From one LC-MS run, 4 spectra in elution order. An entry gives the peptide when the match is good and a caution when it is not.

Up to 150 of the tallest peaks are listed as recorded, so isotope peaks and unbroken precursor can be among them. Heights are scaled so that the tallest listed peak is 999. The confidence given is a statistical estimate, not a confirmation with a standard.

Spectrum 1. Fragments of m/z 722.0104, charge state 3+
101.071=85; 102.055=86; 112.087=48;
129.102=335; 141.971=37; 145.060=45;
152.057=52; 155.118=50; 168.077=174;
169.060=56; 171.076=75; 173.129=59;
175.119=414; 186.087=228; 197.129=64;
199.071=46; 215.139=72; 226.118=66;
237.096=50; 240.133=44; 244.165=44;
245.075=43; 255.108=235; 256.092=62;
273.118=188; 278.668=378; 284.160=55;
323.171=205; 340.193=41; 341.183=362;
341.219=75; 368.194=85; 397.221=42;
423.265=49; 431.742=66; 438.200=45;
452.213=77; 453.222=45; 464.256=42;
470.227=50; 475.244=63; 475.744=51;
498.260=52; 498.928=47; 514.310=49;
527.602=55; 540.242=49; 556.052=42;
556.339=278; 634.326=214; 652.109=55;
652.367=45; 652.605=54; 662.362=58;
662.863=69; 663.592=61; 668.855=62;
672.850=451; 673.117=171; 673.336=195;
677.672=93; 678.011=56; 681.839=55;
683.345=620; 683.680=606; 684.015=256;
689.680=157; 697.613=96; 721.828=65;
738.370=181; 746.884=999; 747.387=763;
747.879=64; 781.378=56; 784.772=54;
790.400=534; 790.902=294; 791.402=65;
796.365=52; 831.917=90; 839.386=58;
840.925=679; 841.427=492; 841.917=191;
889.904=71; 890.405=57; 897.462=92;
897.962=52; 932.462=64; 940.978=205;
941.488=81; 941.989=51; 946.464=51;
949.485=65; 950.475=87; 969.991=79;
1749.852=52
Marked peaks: 175.12: y1 +R | 556.34: y4 +PQR | 278.67: y4^2 | 839.39: y14^2 | 889.90: y15^2 +T | 946.46: y16^2 +I | 186.09: b2 +QG | 273.12: b3 +S | 453.22: y7-H2O^2 | 634.33: y11-H3PO4^2 | 746.88: y13-H3PO4^2 | 790.40: y14-H3PO4^2 | 840.93: y15-H3PO4^2 | 897.46: y16-H3PO4^2 | 940.98: y17-H3PO4^2 | 168.08: b2-H2O | 169.06: b2-NH3 | 255.11: b3-H2O | 256.09: b3-NH3 | 368.19: b4-H2O | 470.23: b5-NH3 | 781.38: b8-H2O | 101.07: a1 | 145.06: internal GS | 197.13: internal IT-H2O | 215.14: internal IT | 226.12: internal PQ | 540.24: internal PQANE | 102.06: immonium E | 112.09: immonium R-NH3 | 747.39: y13-H3PO4^2 13C | 790.90: y14-H3PO4^2 13C | 791.40: y14-H3PO4^2 13C2 | 841.43: y15-H3PO4^2 13C | 890.41: y15^2 13C | 897.96: y16-H3PO4^2 13C | 941.49: y17-H3PO4^2 13C | 941.99: y17-H3PO4^2 13C2
ID: QGSITSPQANEQSVT(ph)PQRR (confidence 55%); QGSITSPQANEQS(ph)VTPQRR (confidence 35%)
Positional isomers that this scan does not fully resolve.

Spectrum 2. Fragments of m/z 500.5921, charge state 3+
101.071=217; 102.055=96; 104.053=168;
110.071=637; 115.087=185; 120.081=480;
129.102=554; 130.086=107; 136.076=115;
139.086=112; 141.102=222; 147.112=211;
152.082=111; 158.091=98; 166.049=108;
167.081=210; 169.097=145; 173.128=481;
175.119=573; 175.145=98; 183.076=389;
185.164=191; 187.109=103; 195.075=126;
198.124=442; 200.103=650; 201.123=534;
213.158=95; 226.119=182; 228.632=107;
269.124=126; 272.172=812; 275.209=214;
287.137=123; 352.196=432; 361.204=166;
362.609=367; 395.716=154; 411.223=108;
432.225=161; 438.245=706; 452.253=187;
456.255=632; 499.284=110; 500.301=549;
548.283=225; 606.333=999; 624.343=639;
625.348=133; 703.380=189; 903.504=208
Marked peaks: 175.12: y1 +R | 272.17: y2 +P | 456.26: y4 +PS | 228.63: y4^2 | 624.34: y6 +PA | 361.20: y7^2 +P | 200.10: b2 +AQ | 287.14: b3 +S | 158.09: y1-NH3 | 438.25: y4-H2O | 606.33: y6-H2O | 703.38: y7-H2O | 352.20: y7-H2O^2 | 395.72: y8-H3PO4^2 | 903.50: y9-H3PO4 | 452.25: y9-H3PO4^2 | 183.08: b2-NH3 | 269.12: b3-H2O | 141.10: internal PA-CO | 169.10: internal PA | 173.13: internal SL-CO | 185.16: internal LV-CO | 201.12: internal SL | 213.16: internal LV | 101.07: immonium Q | 625.35: y6 13C
ID: AQSLVIS(ph)PPAPSPR (confidence 85%); AQSLVISPPAPS(ph)PR (confidence 10%)
Positional isomers that this scan does not fully resolve.
PTMs: phosphorylation on S7; Calculated mass: 1498.7545 Da; Mass error: -0.0 ppm; Bond coverage: 7 of 13; Order not fixed by the main ion series: A1-Q2, L4-S7, P9-A10, P11-S12

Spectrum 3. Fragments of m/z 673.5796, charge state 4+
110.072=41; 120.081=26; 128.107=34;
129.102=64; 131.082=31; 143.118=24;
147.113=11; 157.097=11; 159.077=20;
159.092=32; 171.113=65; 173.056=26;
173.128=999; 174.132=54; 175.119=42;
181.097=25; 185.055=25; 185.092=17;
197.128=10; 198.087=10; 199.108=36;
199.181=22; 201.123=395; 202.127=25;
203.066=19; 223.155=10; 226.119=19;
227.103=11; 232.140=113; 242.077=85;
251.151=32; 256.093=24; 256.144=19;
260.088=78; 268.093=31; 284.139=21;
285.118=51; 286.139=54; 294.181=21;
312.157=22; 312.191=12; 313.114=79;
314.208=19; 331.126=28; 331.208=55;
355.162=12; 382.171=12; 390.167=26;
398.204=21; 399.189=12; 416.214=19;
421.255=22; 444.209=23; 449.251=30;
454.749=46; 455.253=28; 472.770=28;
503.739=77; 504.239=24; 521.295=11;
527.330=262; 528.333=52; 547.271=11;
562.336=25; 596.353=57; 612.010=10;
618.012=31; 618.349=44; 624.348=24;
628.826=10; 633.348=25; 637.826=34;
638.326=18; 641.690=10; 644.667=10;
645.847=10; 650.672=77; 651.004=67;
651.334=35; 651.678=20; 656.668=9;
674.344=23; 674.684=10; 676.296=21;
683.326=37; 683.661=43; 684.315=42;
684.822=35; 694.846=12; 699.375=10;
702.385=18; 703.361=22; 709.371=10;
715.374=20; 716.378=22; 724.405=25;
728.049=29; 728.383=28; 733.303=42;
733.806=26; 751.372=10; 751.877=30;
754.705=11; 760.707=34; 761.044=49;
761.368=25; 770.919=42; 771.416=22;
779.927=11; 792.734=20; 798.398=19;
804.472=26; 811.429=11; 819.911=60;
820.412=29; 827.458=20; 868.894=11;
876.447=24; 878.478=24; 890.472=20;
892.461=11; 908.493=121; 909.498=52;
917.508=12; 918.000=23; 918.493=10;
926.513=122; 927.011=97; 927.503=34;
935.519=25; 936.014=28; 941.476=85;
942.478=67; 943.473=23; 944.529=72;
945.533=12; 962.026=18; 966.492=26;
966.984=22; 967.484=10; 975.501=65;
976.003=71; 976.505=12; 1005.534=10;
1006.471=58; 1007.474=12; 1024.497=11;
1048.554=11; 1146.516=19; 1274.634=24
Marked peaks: 175.12: y1 +R | 232.14: y2 +G | 331.21: y3 +V | 527.33: y5 +PV | 1006.47: y9 | 503.74: y9^2 | 868.89: y15^2 | 1024.50: y18^2 +PTL | 683.33: y18^3 | 201.12: b2 +SL | 314.21: b3 +L | 724.41: b14^2 | 596.35: y6-H3PO4 | 908.49: y9-H3PO4 | 454.75: y9-H3PO4^2 | 1274.63: y12-H3PO4 | 819.91: y15-H3PO4^2 | 876.45: y16-H3PO4^2 | 975.50: y18-H3PO4^2 | 173.13: a2 | 129.10: internal VG-CO | 131.08: internal SA-CO | 143.12: internal LG-CO | 157.10: internal VG | 159.08: internal SA | 171.11: internal LG | 173.06: internal GD | 181.10: internal PT-H2O | 185.06: internal DS-H2O | 185.09: internal PS | 197.13: internal PV | 199.11: internal PT | 203.07: internal DS | 223.16: internal LH-CO | 242.08: internal GDS-H2O | 251.15: internal LH | 260.09: internal GDS | 286.14: internal LGD | 294.18: internal PTL-H2O | 312.19: internal PTL | 331.13: internal GDSA | 449.25: internal PTLH | 562.34: internal PTLHL | 110.07: immonium H | 174.13: a2 13C | 202.13: b2 13C | 455.25: y9-H3PO4^2 13C | 504.24: y9^2 13C | 528.33: y5 13C | 683.66: y18^3 13C | 820.41: y15-H3PO4^2 13C | 909.50: y9-H3PO4 13C | 976.00: y18-H3PO4^2 13C | 976.51: y18-H3PO4^2 13C2 | 1007.47: y9 13C
ID: SLLGDSAPTLHLNKGT(ph)PSQS(ph)PVVGR (confidence 95%)
PTMs: phosphorylation on T16 and phosphorylation on S20; Calculated mass: 2690.2830 Da; Mass error: +2.3 ppm; Bond coverage: 10 of 24; Order not fixed by the main ion series: S1-L2, G4-A7, P8-L10, H11-K14, G15-T16, P17-S20, P21-V22

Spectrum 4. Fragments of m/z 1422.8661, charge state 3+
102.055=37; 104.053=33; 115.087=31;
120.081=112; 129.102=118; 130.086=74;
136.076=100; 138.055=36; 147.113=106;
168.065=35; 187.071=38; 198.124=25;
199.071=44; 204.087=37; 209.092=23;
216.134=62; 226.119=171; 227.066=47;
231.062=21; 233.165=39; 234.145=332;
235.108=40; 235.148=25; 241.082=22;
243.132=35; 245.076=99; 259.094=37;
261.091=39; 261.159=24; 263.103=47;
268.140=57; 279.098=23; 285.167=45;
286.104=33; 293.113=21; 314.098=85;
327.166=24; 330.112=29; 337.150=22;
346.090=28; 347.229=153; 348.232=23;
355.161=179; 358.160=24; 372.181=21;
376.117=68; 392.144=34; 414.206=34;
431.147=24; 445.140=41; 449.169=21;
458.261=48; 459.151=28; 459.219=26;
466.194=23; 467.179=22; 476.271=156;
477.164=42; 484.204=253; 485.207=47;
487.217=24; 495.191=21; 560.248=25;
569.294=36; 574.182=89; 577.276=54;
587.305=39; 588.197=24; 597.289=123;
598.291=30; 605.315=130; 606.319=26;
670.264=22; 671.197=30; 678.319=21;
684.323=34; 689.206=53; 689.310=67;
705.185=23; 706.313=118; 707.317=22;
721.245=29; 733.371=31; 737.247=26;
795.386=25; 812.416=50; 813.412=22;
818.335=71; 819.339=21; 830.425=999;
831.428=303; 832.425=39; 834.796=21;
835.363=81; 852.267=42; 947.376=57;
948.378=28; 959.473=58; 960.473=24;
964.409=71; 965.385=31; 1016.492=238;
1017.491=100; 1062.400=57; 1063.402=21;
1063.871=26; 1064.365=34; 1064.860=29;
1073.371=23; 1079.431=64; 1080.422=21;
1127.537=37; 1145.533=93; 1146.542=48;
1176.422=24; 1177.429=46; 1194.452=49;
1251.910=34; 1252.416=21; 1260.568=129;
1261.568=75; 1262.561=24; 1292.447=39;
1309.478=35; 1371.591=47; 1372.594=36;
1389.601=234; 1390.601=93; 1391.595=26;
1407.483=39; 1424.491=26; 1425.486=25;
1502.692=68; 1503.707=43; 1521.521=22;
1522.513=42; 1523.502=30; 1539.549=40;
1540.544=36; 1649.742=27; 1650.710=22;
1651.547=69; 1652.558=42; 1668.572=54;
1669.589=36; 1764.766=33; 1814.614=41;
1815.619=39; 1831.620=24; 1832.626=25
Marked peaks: 147.11: y1 +K | 234.15: y2 +S | 347.23: y3 +I | 476.27: y4 +E | 605.32: y5 +E | 733.37: y6 +Q | 830.43: y7 +P | 959.47: y8 +E | 1016.49: y9 +G | 1145.53: y10 +E | 1260.57: y11 +D | 1389.60: y12 +E | 1502.69: y13 +I | 1649.74: y14 +F | 1764.77: y15 +D | 285.17: b2 +QR | 414.21: b3 +E | 577.28: b4 +Y | 706.31: b5 +E | 835.36: b6 +E | 964.41: b7 +E | 1079.43: b8 +D | 1194.45: b9 +D | 1309.48: b10 +D | 1424.49: b11 +D | 1539.55: b12 +D | 1668.57: b13 +E | 834.80: b13^2 | 1831.62: b14 +Y | 1251.91: b19^2 | 129.10: y1-H2O | 130.09: y1-NH3 | 216.13: y2-H2O | 458.26: y4-H2O | 587.31: y5-H2O | 812.42: y7-H2O | 1127.54: y10-H2O | 1371.59: y12-H2O | 268.14: b2-NH3 | 560.25: b4-NH3 | 818.34: b6-NH3 | 947.38: b7-NH3 | 1062.40: b8-NH3 | 1176.42: b9-H2O | 1177.43: b9-NH3 | 1292.45: b10-NH3 | 1407.48: b11-NH3 | 1521.52: b12-H2O | 1522.51: b12-NH3 | 1651.55: b13-NH3 | 1814.61: b14-NH3 | 678.32: a5 | 187.07: internal EG | 198.12: internal PQ-CO | 226.12: internal PQ | 227.07: internal ED-H2O | 231.06: internal DD | 233.17: internal FI-CO | 235.11: internal DF-CO | 241.08: internal EE-H2O | 243.13: internal IE | 245.08: internal ED | 259.09: internal EE | 261.09: internal EM | 261.16: internal FI | 263.10: internal DF | 279.10: internal YD | 293.11: internal EY | 337.15: internal EPQ-H2O | 346.09: internal DDD | 355.16: internal EPQ | 358.16: internal IED | 376.12: internal MED | 392.14: internal EDF | 484.20: internal EPQE | 597.29: internal PQEEI | 684.32: internal PQEEIS | 102.06: immonium E | 104.05: immonium M | 120.08: immonium F | 136.08: immonium Y | 235.15: y2 13C | 348.23: y3 13C | 485.21: internal EPQE 13C | 598.29: internal PQEEI 13C | 606.32: y5 13C | 707.32: b5 13C | 813.41: y7-H2O 13C | 819.34: b6-NH3 13C | 831.43: y7 13C | 832.43: y7 13C2 | 948.38: b7-NH3 13C | 960.47: y8 13C | 1017.49: y9 13C | 1063.40: b8-NH3 13C | 1146.54: y10 13C | 1252.42: b19^2 13C | 1261.57: y11 13C | 1262.56: y11 13C2 | 1372.59: y12-H2O 13C | 1390.60: y12 13C | 1391.60: y12 13C2 | 1425.49: b11 13C | 1503.71: y13 13C | 1540.54: b12 13C | 1652.56: b13-NH3 13C | 1669.59: b13 13C | 1815.62: b14-NH3 13C | 1832.63: b14 13C
ID: QREYEEEDDDDDEYDS(ph)EMEDFIEDEGEPQEEISK (confidence 95%)
PTMs: phosphorylation on S16; Calculated mass: 4265.5588 Da; Mass error: +4.2 ppm; Bond coverage: 28 of 33; Order not fixed by the main ion series: Q1-R2, D15-E19

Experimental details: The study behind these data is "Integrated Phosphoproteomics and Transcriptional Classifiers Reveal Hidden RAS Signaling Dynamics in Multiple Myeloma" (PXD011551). Sample origin: Homo sapiens. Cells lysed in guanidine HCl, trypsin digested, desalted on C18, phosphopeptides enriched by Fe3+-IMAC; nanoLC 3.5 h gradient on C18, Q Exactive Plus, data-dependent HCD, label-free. The proteins underwent trypsin digestion. Mass spectrometer: Q Exactive Plus. Fragmentation method: HCD.